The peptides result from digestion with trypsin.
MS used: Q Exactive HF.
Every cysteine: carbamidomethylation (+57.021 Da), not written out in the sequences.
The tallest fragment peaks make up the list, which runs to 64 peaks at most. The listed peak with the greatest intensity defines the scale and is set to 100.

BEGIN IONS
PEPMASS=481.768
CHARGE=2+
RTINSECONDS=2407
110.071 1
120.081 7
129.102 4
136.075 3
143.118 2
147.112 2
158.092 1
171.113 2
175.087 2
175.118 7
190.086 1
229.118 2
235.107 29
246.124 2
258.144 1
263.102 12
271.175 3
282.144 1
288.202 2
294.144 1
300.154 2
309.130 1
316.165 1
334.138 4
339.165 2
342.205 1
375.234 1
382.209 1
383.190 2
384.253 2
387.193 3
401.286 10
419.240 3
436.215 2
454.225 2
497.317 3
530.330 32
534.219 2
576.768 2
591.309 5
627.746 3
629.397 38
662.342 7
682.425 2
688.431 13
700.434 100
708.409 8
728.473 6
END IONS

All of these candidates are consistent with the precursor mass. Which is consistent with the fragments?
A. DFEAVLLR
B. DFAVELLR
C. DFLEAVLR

DFAVELLR, choice B.

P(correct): 0.99
Matched peaks: imm(F) at 120.081, internal AV-CO at 143.118, y1-NH3 at 158.092, internal AV at 171.113, y1 at 175.118, internal VE at 229.118, a2 at 235.107, b2 at 263.102, y2-NH3 at 271.175, internal AVE-H2O at 282.144, y2 at 288.202, internal AVE at 300.154, b3 at 334.138, y6-NH3++ at 342.205, y3 at 401.286, y4 at 530.330, y5 at 629.397, y6-H2O at 682.425, y6 at 700.434